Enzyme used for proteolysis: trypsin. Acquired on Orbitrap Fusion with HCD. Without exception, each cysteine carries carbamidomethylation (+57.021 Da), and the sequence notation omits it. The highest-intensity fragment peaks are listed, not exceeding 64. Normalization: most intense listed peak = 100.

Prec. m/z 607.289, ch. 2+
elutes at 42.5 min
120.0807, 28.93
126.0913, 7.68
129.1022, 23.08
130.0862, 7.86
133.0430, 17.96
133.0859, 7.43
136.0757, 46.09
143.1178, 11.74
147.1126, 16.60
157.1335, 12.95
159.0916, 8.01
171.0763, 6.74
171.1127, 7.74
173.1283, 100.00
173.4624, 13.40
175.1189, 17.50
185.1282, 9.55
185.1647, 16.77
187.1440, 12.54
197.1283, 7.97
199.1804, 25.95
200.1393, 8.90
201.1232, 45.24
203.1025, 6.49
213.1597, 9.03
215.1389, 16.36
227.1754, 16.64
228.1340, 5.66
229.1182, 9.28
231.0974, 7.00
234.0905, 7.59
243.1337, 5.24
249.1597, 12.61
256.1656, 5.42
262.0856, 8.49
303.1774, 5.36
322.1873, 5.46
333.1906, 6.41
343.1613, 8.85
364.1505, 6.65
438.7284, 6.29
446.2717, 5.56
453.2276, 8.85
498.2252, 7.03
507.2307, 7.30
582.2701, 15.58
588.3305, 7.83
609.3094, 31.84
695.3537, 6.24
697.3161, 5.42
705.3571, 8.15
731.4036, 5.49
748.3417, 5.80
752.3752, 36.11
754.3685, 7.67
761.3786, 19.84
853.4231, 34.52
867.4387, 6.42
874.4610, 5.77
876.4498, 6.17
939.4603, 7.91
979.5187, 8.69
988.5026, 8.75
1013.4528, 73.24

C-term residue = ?
Arginine (R).

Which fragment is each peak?
y1 +R at 175.1189 | y2 +F at 322.1873 | y3 +M at 453.2276 | y4 +E at 582.2701 | y5 +I at 695.3537 | y6 +G at 752.3752 | y7 +T at 853.4231 | y8 +C at 1013.4528 | y8^2 at 507.2307 | b2 +TV at 201.1232 | y8-18^2 at 498.2252 | a2 at 173.1283 | internal-GI-28 at 143.1178 | internal-GI at 171.1127 | internal-IE-28 at 215.1389 | internal-CT-28 at 234.0905 | internal-IE at 243.1337 | internal-CT at 262.0856 | F immonium at 120.0807 | C(cam) immonium at 133.0430

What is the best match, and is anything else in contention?
TVCTGIEMFR, probability 99%

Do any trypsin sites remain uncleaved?
None present.

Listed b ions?
b2.

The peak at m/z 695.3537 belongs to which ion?
m/z 695.3537, ion y5, the last 5 residues (IEMFR), charge 1+.